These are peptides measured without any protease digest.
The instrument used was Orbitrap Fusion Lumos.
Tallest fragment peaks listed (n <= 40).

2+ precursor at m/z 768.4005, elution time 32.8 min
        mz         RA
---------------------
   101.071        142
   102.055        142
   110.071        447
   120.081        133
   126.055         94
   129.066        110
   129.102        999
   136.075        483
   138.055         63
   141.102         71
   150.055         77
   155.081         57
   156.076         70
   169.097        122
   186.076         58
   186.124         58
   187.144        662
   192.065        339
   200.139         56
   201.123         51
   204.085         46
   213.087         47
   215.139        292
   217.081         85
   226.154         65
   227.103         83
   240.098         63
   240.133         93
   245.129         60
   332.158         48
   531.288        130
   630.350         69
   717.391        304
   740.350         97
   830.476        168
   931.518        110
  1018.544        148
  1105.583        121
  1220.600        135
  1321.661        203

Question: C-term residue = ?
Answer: E, glutamate.

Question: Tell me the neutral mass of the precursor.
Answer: Applying (m/z − 1.00728) × 2 yields 1534.786 Da.

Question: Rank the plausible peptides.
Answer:
1. TLTDSSTISVRNIE (confident)

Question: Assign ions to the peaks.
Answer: 102.055 = immonium E; 187.144 = a2; 215.139 = b2; 531.288 = y4; 630.350 = y5; 717.391 = y6; 830.476 = y7; 931.518 = y8; 1018.544 = y9; 1105.583 = y10; 1220.600 = y11; 1321.661 = y12

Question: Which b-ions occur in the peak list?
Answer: b2.

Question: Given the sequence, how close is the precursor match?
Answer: The m/z calculates to 768.3992, so the error is +1.7 ppm.

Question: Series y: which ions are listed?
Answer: y4, y5, y6, y7, y8, y9, y10, y11 and y12.

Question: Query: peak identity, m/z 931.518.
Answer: m/z 931.518 is y8: the last 8 residues (TISVRNIE), charge 1+.